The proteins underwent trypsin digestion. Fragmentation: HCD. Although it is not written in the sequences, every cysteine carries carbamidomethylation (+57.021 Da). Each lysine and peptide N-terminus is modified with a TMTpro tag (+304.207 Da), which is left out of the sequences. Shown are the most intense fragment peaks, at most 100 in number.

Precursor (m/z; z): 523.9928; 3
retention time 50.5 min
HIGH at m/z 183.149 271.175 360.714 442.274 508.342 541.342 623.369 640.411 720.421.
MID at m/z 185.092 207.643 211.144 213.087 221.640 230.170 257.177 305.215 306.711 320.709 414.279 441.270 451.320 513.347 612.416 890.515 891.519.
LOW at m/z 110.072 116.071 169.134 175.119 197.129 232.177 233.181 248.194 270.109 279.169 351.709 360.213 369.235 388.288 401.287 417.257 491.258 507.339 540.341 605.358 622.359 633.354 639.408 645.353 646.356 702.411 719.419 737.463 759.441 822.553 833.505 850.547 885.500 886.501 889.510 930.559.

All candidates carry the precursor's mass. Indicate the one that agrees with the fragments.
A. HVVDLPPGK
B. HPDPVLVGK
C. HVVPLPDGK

C, that is, HVVPLPDGK. b and y ions with a match: 9 for A, 4 for B and 17 for C.

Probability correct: 0.99
Ion assignments:
  110.072 immonium H
  169.134 VP-CO internal
  183.149 PL-CO internal
  185.092 PD-CO internal
  197.129 VP internal
  211.144 PL internal
  213.087 PD internal
  221.640 b1^2+
  270.109 PDG internal
  271.175 b2^2+
  305.215 whole tag
  320.709 b3^2+
  351.709 y4-H2O^2+
  360.714 y4^2+
  369.235 b4^2+
  414.279 a1
  417.257 y5^2+
  442.274 b1
  451.320 y1
  508.342 y2
  513.347 a2
  541.342 b2
  605.358 y3-H2O
  612.416 a3
  623.369 y3
  640.411 b3
  702.411 y4-H2O
  720.421 y4
  737.463 b4
  822.553 a5
  833.505 y5
  850.547 b5
  930.559 y6